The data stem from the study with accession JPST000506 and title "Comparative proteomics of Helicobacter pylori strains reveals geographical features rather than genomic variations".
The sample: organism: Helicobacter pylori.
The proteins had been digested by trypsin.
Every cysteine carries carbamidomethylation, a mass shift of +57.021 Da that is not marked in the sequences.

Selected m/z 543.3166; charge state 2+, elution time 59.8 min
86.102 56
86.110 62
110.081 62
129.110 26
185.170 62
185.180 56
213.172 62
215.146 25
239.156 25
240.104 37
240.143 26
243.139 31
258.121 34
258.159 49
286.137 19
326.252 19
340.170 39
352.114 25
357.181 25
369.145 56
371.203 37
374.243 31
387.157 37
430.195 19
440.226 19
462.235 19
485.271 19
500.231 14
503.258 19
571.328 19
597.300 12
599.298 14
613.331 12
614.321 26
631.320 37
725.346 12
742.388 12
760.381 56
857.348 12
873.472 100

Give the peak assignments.
374.243 (y3), 631.320 (y5), 760.381 (y6), 873.472 (y7), 326.252 (b3), 485.271 (y4-18), 243.139 (y4-18^2), 613.331 (y5-18), 614.321 (y5-17), 742.388 (y6-18), 185.170 (a2), 357.181 (internal-QEV), 369.145 (internal-EQE-18), 387.157 (internal-EQE), 500.231 (internal-IEQE)

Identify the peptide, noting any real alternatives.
{"LVIEQEVQK": "99%"}

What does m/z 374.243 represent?
The peak at m/z 374.243 is the ion y3, which here means the last 3 residues (VQK), charge 1+.

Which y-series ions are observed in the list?
y3, y5, y6 and y7.

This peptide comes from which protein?
Type IV secretion system protein CagE (cagE, Q48252, Helicobacter pylori), residues 14 to 22.

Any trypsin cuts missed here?
There are none.